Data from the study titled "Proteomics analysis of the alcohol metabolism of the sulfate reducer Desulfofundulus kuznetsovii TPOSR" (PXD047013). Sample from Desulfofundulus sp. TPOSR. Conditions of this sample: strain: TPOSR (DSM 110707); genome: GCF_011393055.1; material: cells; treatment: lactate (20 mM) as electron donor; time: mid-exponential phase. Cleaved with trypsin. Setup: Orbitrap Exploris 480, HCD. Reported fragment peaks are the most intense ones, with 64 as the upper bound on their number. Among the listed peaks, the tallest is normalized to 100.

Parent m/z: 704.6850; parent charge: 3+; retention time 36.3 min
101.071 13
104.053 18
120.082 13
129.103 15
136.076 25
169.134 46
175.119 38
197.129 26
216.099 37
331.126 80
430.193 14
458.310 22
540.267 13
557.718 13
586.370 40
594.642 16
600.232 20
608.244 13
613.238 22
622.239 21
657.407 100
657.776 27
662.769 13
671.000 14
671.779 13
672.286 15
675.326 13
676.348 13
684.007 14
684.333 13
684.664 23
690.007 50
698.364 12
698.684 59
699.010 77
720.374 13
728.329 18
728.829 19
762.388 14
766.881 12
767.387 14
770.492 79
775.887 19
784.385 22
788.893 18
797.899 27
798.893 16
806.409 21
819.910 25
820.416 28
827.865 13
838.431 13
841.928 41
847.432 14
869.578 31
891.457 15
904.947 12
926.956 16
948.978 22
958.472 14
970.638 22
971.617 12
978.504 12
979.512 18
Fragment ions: 657.41 y6; 331.13 b3; 770.49 y7; 699.01 parent-NH3 3+; 698.68 parent-H2O 3+; 841.93 y17 2+; 586.37 y5; 175.12 y1; 216.10 b2; 797.90 y16-NH3 2+; 458.31 y4; 948.98 y19 2+; 806.41 y16 2+; 594.64 y18 3+; 891.46 y18 2+; 671.00 y20 3+; 430.19 b4; 101.07 imm Q
Assignment: TNDVAGDGTTTATVLAQAIVR with a calcium ion in place of two protons (+37.947 Da); the site is not settled (confidence 40%)